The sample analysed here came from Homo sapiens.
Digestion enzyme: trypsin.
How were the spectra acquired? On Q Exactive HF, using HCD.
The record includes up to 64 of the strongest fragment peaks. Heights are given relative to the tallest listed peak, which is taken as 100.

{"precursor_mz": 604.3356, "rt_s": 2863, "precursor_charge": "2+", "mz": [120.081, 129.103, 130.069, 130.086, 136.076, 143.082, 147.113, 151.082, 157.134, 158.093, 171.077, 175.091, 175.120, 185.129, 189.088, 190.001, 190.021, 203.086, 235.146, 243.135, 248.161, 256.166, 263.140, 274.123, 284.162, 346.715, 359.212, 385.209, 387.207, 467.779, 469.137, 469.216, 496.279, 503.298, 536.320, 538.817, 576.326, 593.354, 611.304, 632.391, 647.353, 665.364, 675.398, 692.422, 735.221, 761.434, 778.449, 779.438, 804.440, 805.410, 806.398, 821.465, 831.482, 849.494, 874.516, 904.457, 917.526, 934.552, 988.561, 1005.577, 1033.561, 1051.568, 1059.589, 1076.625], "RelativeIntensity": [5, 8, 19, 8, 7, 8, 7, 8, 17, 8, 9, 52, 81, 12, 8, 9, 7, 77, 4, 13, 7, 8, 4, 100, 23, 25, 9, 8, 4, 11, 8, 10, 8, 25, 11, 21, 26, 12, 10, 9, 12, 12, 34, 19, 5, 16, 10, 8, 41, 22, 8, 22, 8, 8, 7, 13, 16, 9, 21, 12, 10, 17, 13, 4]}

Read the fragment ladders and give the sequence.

Neutral mass 1206.657 Da (precursor m/z 604.3356, 2+).

Reading from the C-terminal end, the y series starts at water plus a proton (19.018):
y1 175.120: +156.102 = R
y ion 593.354: +418.234 = a gap, left open
y ion 692.422: +99.068 = V
y ion 821.465: +129.043 = E
y ion 934.552: +113.087 = L/I
y ion 1076.625: +142.073 = perhaps A + A
Gap between the last y ion and the whole peptide (MH+): 131.04 = M

b-ion ladder, read starting at the N-terminus, from a single proton (1.007):
b2 203.086: +202.079 = maybe A + M, or C + V, or D + S, or T + T; order not shown
b3 274.123: +71.037 = A
b4 387.207: +113.084 = L/I
b ion 1033.561: +646.354 = a gap, left open
Last b -> MH+ - H2O (whole peptide): 156.09 = R

b 203.086 plus y 1076.625 differs from the neutral mass plus two protons by 71.04 = A

The steps fix MAALEV[gap 418.234]R, where a mass stands for residues that they leave open. I and L are not distinguished.

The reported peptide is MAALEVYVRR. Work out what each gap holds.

418.234: YVR, 418.233 by calculation
Whole peptide: calculated 1206.654 Da, measured 1206.657.

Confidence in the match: secure
Interpreted peaks:
- 136.076: immonium Y
- 143.082: internal AA
- 157.134: internal AL-CO
- 158.093: y1-NH3
- 175.091: a2
- 175.120: y1
- 185.129: internal AL
- 203.086: b2
- 235.146: internal VY-CO
- 243.135: internal LE
- 256.166: internal AAL
- 263.140: internal VY
- 274.123: b3
- 346.715: y5²⁺
- 359.212: a4
- 385.209: internal AALE
- 387.207: b4
- 467.779: y7²⁺
- 503.298: y8²⁺
- 538.817: y9²⁺
- 576.326: y4-NH3
- 593.354: y4
- 675.398: y5-NH3
- 692.422: y5
- 804.440: y6-NH3
- 821.465: y6
- 917.526: y7-NH3
- 934.552: y7
- 988.561: y8-NH3
- 1033.561: b9
- 1059.589: y9-NH3
- 1076.625: y9